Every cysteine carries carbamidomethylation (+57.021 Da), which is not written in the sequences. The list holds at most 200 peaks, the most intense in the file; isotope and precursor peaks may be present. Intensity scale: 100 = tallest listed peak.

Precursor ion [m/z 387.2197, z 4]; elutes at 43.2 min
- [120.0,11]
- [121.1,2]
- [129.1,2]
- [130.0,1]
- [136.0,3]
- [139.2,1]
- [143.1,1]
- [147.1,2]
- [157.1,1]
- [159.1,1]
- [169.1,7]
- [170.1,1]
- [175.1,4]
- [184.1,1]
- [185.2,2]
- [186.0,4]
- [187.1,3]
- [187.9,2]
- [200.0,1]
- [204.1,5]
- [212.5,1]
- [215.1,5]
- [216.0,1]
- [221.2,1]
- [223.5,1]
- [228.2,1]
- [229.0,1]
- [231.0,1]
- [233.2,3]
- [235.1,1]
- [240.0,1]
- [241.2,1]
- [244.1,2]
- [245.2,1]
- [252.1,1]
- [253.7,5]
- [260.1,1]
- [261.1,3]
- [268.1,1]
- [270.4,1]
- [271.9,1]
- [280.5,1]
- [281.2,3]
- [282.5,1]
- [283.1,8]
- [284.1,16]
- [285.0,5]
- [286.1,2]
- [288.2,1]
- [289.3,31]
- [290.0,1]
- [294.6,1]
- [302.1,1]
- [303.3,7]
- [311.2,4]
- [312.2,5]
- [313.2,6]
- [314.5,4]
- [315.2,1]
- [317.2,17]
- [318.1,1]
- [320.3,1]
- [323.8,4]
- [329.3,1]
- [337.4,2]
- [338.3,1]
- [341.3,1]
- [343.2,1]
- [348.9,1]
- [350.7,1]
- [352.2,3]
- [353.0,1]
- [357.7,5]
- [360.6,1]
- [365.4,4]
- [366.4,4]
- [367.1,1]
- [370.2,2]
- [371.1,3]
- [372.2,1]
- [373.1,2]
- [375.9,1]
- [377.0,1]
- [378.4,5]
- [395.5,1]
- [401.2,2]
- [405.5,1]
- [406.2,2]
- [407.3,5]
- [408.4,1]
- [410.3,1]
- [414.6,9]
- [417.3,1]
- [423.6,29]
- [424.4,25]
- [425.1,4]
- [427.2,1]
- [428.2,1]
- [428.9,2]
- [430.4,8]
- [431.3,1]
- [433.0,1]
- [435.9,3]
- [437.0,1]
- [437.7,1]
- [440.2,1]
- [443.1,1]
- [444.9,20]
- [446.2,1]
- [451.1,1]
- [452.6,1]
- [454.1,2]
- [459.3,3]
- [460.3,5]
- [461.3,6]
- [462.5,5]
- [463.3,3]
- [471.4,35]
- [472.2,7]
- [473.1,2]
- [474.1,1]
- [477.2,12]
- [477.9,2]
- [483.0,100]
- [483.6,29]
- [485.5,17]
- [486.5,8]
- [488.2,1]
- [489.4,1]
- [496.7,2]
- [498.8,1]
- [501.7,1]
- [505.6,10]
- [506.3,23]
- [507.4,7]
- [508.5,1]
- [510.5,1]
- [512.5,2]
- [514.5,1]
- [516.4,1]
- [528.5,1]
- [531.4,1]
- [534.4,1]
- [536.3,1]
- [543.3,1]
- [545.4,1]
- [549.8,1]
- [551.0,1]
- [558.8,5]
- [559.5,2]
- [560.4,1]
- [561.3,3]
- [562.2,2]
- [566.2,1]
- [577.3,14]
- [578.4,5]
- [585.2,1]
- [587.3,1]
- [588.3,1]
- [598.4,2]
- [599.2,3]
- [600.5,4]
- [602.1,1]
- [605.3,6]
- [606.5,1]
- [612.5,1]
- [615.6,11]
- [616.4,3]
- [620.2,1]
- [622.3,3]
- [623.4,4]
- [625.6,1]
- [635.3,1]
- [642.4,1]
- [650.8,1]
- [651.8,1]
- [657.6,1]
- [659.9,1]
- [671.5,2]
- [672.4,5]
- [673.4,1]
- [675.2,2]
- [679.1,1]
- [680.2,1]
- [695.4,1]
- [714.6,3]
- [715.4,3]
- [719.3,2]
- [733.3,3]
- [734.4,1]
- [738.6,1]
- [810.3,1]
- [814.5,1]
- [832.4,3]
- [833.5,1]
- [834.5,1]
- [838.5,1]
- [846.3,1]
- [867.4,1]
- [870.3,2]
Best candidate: VDRYANLHFLIGK - 99%
PTMs: none
Molecular formula: C72H112N20O18
Monoisotopic mass: 1544.8463 Da
Matched intensity: 43%
Organism: Cutibacterium granulosum
Stretches of unproven order: Y4-A5
Assignments: 120.0 is imm. F; 136.0 is imm. Y; 147.1 is y1; 204.1 is y2; 215.1 is b2; 289.3 is y5++; 317.2 is y3; 371.1 is b3; 372.2 is b3 M+1; 414.6 is y7++; 430.4 is y4; 431.3 is y4 M+1; 444.9 is y11+++; 471.4 is y8++; 483.0 is y12+++; 485.5 is b8++; 506.3 is a4; 577.3 is y5; 578.4 is y5 M+1; 605.3 is b5; 615.6 is b10++; 714.6 is y6; 832.4 is b7; 833.5 is b7 M+1

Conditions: Source species: Cutibacterium granulosum DSM 20700. The peptides result from digestion with trypsin. The spectra come from Orbitrap Fusion Lumos, and fragmentation was by CID. Fragment masses are of low resolution, good to about 0.5 m/z.